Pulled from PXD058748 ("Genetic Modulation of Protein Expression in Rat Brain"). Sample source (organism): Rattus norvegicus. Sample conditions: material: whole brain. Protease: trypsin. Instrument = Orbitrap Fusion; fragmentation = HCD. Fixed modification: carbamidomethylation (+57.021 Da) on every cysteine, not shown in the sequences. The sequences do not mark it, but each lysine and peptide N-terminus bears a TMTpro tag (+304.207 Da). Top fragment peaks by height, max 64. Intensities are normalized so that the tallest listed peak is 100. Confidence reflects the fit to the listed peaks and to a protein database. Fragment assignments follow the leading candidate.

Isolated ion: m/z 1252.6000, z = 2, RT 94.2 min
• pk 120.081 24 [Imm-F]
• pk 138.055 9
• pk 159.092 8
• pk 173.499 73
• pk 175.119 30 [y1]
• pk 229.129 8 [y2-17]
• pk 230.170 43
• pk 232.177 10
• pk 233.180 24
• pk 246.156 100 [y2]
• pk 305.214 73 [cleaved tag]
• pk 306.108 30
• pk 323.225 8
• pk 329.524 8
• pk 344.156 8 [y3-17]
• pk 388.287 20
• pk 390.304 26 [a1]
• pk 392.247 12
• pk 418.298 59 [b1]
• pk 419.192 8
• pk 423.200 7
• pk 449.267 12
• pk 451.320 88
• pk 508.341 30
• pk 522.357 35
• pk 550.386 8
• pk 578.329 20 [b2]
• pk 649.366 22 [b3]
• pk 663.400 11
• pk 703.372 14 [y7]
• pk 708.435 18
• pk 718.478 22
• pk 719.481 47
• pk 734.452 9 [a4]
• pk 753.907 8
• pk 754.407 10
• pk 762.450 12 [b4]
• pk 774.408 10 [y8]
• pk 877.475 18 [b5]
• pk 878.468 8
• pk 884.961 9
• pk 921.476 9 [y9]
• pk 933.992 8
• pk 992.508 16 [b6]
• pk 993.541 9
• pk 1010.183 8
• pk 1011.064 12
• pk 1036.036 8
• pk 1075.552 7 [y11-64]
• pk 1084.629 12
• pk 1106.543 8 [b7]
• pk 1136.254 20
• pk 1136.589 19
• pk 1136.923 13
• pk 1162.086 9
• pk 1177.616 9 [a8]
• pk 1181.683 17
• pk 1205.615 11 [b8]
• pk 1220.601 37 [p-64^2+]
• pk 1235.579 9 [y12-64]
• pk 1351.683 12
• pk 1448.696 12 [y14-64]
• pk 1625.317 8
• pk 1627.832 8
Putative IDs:
1) ICALDDNVCM(ox)AFAGLTADAR [very strong]
Calculated monoisotopic mass: 2503.1830 Da; Error: +1.0 ppm; Bonds covered: 13 of 19; Observed mass: 2503.185 Da; Order taken from the database: C9-A11, G14-D18